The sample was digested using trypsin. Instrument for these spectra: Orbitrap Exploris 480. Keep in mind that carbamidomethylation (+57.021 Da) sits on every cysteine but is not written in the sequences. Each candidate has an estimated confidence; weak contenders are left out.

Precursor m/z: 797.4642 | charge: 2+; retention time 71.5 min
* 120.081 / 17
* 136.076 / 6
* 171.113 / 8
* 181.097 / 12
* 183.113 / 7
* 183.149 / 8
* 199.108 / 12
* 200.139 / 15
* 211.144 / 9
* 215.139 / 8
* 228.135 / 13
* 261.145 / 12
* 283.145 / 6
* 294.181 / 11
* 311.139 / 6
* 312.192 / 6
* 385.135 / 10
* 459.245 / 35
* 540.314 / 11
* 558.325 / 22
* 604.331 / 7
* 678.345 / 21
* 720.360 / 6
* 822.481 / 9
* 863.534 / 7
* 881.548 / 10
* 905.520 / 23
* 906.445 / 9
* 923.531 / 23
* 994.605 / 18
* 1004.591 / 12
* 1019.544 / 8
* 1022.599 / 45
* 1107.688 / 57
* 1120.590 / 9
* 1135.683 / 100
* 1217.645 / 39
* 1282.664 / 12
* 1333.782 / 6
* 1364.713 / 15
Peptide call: GIDRPAIVTVLPTLE (confidence 90%)
Modifications: none; Monoisotopic mass: 1592.9138 Da; Precursor error: +0.1 ppm; Share of listed intensity explained: 62%; Backbone bonds with an ion: 6 of 14; Neutral mass: 1592.914 Da; Specificity: one end was not made by the enzyme; Order taken from the database: G1-I2, D3-V8, P12-T13, L14-E15
Assigned peaks:
171.11 → b2
181.10 → int(PT-H2O)
183.15 → int(LP-CO)
199.11 → int(PT)
211.14 → int(LP)
215.14 → int(TL)
261.15 → y2
294.18 → int(LPT-H2O)
312.19 → int(LPT)
459.25 → y4
822.48 → b8
905.52 → b9-H2O
923.53 → b9
994.61 → a10
1004.59 → b10-H2O
1022.60 → b10
1107.69 → a11
1135.68 → b11
1333.78 → b13